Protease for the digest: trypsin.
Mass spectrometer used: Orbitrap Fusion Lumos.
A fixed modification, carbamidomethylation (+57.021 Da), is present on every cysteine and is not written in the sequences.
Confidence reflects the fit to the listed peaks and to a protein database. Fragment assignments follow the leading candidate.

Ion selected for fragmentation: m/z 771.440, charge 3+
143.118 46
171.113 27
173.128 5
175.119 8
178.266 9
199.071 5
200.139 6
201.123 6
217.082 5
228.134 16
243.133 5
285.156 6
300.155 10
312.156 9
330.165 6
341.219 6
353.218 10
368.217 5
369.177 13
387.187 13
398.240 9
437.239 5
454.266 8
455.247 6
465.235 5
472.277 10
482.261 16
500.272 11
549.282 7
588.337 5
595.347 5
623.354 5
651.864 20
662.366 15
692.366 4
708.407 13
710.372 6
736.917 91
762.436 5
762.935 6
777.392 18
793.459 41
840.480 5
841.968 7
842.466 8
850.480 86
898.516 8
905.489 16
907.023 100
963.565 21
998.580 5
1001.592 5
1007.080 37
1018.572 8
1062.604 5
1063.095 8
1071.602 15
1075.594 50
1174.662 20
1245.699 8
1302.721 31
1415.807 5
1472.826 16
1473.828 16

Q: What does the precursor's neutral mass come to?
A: Neutral mass = 3 × (m/z − 1.00728) = 2311.298 Da.

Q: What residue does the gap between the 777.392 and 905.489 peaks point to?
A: The peaks are 128.097 apart, matching lysine (K) with residue mass 128.095.

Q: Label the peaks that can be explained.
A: 175.119 -> y1 +R, 549.282 -> y4 +TLC, 662.366 -> y5 +L, 777.392 -> y6 +D, 905.489 -> y7 +K, 1018.572 -> y8 +L, 1075.594 -> y9 +G, 1174.662 -> y10 +V, 1245.699 -> y11 +A, 623.354 -> y11²⁺, 1302.721 -> y12 +G, 651.864 -> y12²⁺, 1415.807 -> y13 +L, 708.407 -> y13²⁺, 1472.826 -> y14 +G, 736.917 -> y14²⁺, 793.459 -> y15²⁺ +I, 850.480 -> y16²⁺ +N, 907.023 -> y17²⁺ +L, 963.565 -> y18²⁺ +L, 1007.080 -> y19²⁺ +S, 1071.602 -> y20²⁺ +E, 171.113 -> b2 +GL, 300.155 -> b3 +E, 387.187 -> b4 +S, 500.272 -> b5 +L, 840.480 -> b8 +LNI, 841.968 -> y16-NH3²⁺, 898.516 -> y17-NH3²⁺, 1062.604 -> y20-H2O²⁺, 1063.095 -> y20-NH3²⁺, 369.177 -> b4-H2O, 482.261 -> b5-H2O, 595.347 -> b6-H2O, 710.372 -> b7-NH3, 143.118 -> a2, 472.277 -> a5, 173.128 -> int. SL-CO, 199.071 -> int. ES-H2O, 200.139 -> int. LN-CO, 201.123 -> int. SL, 217.082 -> int. ES, 228.134 -> int. LN, 243.133 -> int. LE, 285.156 -> int. NIG, 312.156 -> int. LES-H2O, 330.165 -> int. LES, 341.219 -> int. LLN, 398.240 -> int. LNIG, 842.466 -> y16-NH3²⁺ 13C, 1473.828 -> y14 13C

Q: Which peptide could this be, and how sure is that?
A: GLESLLNIGLGAVGLKDLTLCR (near certain, 99%)

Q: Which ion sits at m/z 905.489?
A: The ion at m/z 905.489 is y7, corresponding to the last 7 residues (KDLTLCR), charge 1+.

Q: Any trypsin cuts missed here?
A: 1, located after K16.

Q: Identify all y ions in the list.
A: y1, y4, y5, y6, y7, y8, y9, y10, y11, y12, y13, y14, y15, y16, y17, y18, y19 and y20.